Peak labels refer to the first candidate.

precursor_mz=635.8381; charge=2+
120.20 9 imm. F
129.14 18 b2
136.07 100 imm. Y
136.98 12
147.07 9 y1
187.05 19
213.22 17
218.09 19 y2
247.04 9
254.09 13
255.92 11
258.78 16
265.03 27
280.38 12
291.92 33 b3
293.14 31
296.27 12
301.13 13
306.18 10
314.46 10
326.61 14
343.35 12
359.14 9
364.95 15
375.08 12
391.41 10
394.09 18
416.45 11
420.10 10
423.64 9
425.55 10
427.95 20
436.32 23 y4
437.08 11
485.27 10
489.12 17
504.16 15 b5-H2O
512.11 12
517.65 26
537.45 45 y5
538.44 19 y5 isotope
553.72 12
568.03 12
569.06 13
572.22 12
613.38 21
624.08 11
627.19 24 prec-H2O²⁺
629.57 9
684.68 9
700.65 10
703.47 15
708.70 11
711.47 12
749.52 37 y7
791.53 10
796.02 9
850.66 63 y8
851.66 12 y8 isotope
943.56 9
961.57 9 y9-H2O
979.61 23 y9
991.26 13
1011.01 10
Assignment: GAYETIVTAFAK 99%
Modified residues: none; Chemical formula: C59H91N13O18; Precursor error: +0.9 ppm; Share of listed intensity explained: 42%; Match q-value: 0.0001

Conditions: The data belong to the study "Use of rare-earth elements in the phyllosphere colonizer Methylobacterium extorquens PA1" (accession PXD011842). Sample organism: Methylorubrum extorquens PA1. Sample conditions: strain: PA1; material: bacterial cells; setting: in planta (Arabidopsis thaliana phyllosphere). The protein sample was treated with trypsin for digestion. MS2 spectra: HCD, acquired on Orbitrap Fusion. Fragment m/z values are accurate only to about 0.5.